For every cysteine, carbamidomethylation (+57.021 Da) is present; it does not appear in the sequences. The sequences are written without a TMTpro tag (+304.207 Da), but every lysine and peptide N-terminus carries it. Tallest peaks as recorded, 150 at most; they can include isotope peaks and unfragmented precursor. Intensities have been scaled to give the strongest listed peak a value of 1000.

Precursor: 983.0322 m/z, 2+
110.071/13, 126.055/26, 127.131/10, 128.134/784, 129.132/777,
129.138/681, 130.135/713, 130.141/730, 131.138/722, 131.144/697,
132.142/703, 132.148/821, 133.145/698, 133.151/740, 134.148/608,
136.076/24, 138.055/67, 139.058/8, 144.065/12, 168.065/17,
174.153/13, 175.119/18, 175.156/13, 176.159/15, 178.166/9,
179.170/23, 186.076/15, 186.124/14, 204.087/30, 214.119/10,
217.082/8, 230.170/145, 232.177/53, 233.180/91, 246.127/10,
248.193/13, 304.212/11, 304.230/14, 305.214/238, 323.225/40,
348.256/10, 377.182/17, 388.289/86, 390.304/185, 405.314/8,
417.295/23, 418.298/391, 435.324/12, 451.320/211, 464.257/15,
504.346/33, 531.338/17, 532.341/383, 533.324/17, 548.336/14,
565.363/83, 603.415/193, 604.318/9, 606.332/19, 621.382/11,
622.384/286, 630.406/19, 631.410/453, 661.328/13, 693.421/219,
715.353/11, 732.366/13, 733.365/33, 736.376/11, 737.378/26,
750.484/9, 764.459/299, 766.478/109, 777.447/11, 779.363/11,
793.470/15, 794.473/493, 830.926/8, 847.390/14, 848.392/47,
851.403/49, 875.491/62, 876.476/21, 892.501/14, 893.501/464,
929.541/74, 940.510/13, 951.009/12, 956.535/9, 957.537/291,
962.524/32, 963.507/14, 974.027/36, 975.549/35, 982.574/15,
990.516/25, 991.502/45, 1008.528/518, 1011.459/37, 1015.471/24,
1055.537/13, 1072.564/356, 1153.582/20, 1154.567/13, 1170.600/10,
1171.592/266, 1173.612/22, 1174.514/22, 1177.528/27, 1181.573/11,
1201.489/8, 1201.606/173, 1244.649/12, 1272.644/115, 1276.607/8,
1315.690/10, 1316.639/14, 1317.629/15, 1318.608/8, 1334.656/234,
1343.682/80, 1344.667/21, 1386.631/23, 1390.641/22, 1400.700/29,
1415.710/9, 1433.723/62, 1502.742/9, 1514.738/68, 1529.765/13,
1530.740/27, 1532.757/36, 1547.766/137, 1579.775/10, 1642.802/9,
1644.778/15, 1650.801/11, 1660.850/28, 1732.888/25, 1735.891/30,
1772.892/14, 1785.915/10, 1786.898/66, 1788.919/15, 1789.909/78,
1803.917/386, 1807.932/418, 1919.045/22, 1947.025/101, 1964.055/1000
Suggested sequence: INVYYN[Deamidated]EAAGNK - 0.99
Elemental formula: C76[13C]14H139N17[15N]4O27
Monoisotopic mass: 1964.0500 Da
Error: -0.1 ppm
Matched intensity: 80%
Bond coverage: 11 of 11
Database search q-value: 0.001
Precursor neutral mass: 1964.050 Da
Ion assignments:
| m/z | ion |
|---|---|
| 451.320 | y1 |
| 565.363 | y2 |
| 622.384 | y3 |
| 693.421 | y4 |
| 764.459 | y5 |
| 893.501 | y6 |
| 1008.528 | y7 |
| 1171.592 | y8 |
| 1334.656 | y9 |
| 1433.723 | y10 |
| 1547.766 | y11 |
| 418.298 | b1 |
| 532.341 | b2 |
| 631.410 | b3 |
| 794.473 | b4 |
| 957.537 | b5 |
| 1072.564 | b6 |
| 1201.606 | b7 |
| 1272.644 | b8 |
| 1343.682 | b9 |
| 1400.700 | b10 |
| 1514.738 | b11 |
| 548.336 | y2-NH3 |
| 875.491 | y6-H2O |
| 876.476 | y6-NH3 |
| 990.516 | y7-H2O |
| 991.502 | y7-NH3 |
| 1153.582 | y8-H2O |
| 1154.567 | y8-NH3 |
| 1316.639 | y9-H2O |
| 1317.629 | y9-NH3 |
| 1415.710 | y10-H2O |
| 1529.765 | y11-H2O |
| 1530.740 | y11-NH3 |
| 777.447 | b4-NH3 |
| 940.510 | b5-NH3 |
| 1055.537 | b6-NH3 |
| 390.304 | a1 |
| 504.346 | a2 |
| 603.415 | a3 |
| 766.478 | a4 |
| 929.541 | a5 |
| 1173.612 | a7 |
| 1244.649 | a8 |
| 1315.690 | a9 |
| 974.027 | precursor-H2O++ |
| 186.124 | int(NV-CO) |
| 214.119 | int(NV) |
| 377.182 | int(NVY) |
| 136.076 | immonium Y |
| 305.214 | whole tag |
| 127.131 | tag reporter |
| 128.134 | tag reporter |
| 129.132 | tag reporter |
| 129.138 | tag reporter |
| 130.135 | tag reporter |
| 130.141 | tag reporter |
| 131.138 | tag reporter |
| 131.144 | tag reporter |
| 132.142 | tag reporter |
| 132.148 | tag reporter |
| 133.145 | tag reporter |
| 133.151 | tag reporter |
| 134.148 | tag reporter |

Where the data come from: The sample was prepared from Rattus norvegicus. Conditions of this sample: material: hippocampus; time: aged (70 weeks old at start); tmt mix: ethanol gavage and water gavage rats; fraction: 4. Proteolysis was carried out with trypsin. These spectra were measured on Q Exactive HF.